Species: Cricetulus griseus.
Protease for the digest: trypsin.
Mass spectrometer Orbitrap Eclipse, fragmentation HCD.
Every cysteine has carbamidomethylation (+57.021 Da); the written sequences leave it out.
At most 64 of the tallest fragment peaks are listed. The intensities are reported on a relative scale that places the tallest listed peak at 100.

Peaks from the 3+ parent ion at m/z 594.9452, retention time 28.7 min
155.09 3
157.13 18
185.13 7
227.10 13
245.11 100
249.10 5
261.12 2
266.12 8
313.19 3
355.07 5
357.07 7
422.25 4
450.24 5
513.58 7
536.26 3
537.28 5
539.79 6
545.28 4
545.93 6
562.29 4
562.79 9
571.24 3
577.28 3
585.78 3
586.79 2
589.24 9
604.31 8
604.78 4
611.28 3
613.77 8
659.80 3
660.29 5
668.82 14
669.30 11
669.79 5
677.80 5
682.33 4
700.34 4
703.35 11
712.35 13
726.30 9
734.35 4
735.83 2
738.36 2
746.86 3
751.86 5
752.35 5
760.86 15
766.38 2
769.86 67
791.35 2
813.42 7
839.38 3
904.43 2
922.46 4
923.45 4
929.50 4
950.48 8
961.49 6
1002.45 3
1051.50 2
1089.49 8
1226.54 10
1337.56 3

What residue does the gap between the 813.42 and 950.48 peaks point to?
A gap of 137.06 fits histidine (H), residue mass 137.06.

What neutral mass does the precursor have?
Take the m/z, subtract 1.00728, multiply what remains by 3, and you get 1781.814 Da.

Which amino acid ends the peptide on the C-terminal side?
E = glutamate.

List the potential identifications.
ALQHSYLHKEESDPE [secure]

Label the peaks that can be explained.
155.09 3 unknown
157.13 18 a2+
185.13 7 b2+
227.10 13 y2-H2O+
245.11 100 y2+
249.10 5 unknown
261.12 2 unknown
266.12 8 int QH
313.19 3 b3+
355.07 5 unknown
357.07 7 unknown
422.25 4 unknown
450.24 5 b4+
513.58 7 unknown
536.26 3 unknown
537.28 5 b5+
539.79 6 b9++
545.28 4 unknown
545.93 6 unknown
562.29 4 unknown
562.79 9 unknown
571.24 3 unknown
577.28 3 unknown
585.78 3 unknown
586.79 2 unknown
589.24 9 unknown
604.31 8 b10++
604.78 4 unknown
611.28 3 unknown
613.77 8 unknown
659.80 3 unknown
660.29 5 unknown
668.82 14 unknown
669.30 11 unknown
669.79 5 unknown
677.80 5 unknown
682.33 4 b6-H2O+
700.34 4 b6+
703.35 11 b12-H2O++
712.35 13 b12++
726.30 9 unknown
734.35 4 unknown
735.83 2 y12++
738.36 2 unknown
746.86 3 unknown
751.86 5 unknown
752.35 5 unknown
760.86 15 b13-H2O++
766.38 2 unknown
769.86 67 b13++
791.35 2 unknown
813.42 7 b7+
839.38 3 unknown
904.43 2 unknown
922.46 4 unknown
923.45 4 unknown
929.50 4 unknown
950.48 8 b8+
961.49 6 unknown
1002.45 3 unknown
1051.50 2 unknown
1089.49 8 unknown
1226.54 10 unknown
1337.56 3 unknown

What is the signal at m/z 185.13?
For m/z 185.13, the assignment is b2+: the first 2 residues (AL), charge 1+.